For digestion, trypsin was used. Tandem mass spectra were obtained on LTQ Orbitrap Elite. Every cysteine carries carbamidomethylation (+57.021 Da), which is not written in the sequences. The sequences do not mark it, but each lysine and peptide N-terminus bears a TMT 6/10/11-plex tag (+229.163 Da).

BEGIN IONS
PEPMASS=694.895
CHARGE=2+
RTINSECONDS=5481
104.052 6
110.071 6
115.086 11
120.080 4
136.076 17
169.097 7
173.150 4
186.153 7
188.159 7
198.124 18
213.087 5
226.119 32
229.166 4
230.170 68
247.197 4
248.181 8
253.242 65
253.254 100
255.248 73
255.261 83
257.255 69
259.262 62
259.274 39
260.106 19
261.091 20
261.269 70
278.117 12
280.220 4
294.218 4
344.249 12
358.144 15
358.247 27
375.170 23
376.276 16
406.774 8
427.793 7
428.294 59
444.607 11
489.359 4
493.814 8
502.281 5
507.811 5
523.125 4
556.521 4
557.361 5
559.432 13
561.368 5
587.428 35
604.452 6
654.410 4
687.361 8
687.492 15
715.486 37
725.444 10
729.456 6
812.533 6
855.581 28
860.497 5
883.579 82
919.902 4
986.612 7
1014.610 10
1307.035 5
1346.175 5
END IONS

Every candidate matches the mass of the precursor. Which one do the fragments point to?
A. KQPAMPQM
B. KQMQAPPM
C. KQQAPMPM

Answer: A
Compare the matched b and y ions: 8 for A, 2 for B and 2 for C.

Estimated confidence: firm
Interpreted peaks: 104.052 -> immonium M, 230.170 -> cleaved tag, 260.106 -> y2-H2O, 261.091 -> y2-NH3, 278.117 -> y2, 358.144 -> y3-NH3, 375.170 -> y3, 507.811 -> b5++, 559.432 -> a1, 587.428 -> b1, 687.492 -> a2, 715.486 -> b2, 812.533 -> b3, 855.581 -> a4, 883.579 -> b4, 1014.610 -> b5